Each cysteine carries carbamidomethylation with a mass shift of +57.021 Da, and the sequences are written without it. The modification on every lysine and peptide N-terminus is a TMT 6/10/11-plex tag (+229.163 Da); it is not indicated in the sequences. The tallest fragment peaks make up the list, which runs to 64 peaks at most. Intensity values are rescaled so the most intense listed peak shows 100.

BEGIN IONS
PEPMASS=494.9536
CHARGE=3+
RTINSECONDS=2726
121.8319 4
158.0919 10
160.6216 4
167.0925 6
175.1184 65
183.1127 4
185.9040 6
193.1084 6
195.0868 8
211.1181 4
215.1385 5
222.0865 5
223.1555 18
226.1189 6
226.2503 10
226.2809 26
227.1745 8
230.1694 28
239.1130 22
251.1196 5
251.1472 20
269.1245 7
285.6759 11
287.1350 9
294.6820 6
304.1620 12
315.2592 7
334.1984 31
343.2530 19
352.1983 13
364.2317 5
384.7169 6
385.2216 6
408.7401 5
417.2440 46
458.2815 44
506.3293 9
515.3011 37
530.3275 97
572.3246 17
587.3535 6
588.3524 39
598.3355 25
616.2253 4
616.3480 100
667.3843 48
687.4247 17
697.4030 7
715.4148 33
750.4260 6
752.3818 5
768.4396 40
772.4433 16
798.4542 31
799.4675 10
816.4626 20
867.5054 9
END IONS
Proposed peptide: IDGTVTHLLER (prob. 99%)
Modifications: only the fixed ones | Molecular formula: C62[13C]4H112N17[15N]O20 | Error: -1.0 ppm | Source protein: DNA excision repair protein ERCC-6-like (ERCC6L, Q2NKX8) | Protein positions: 506-516 | Taxon: Homo sapiens
Ion assignments: 175.1184 = y1 +R, 304.1620 = y2 +E, 417.2440 = y3 +L, 530.3275 = y4 +L, 667.3843 = y5 +H, 334.1984 = y5(2+), 768.4396 = y6 +T, 384.7169 = y6(2+), 867.5054 = y7 +V, 343.2530 = b1 +I, 458.2815 = b2 +D, 515.3011 = b3 +G, 616.3480 = b4 +T, 715.4148 = b5 +V, 816.4626 = b6 +T, 158.0919 = y1-NH3, 287.1350 = y2-NH3, 750.4260 = y6-H2O, 598.3355 = b4-H2O, 697.4030 = b5-H2O, 798.4542 = b6-H2O, 315.2592 = a1, 588.3524 = a4, 687.4247 = a5, 211.1181 = int. TH-CO, 223.1555 = int. HL-CO, 227.1745 = int. LL, 239.1130 = int. TH, 251.1472 = int. HL, 352.1983 = int. THL, 364.2317 = int. HLL, 230.1694 = tag ion

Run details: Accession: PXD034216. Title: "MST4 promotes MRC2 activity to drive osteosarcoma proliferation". Sample organism: Homo sapiens. Conditions of this sample: strain: SaOS-2; material: osteosarcoma cells; tmt mix: MST4 overexpression and empty vector control, three replicates each. Protease used: trypsin. Instrument used: Orbitrap Fusion. Fragmentation used: HCD.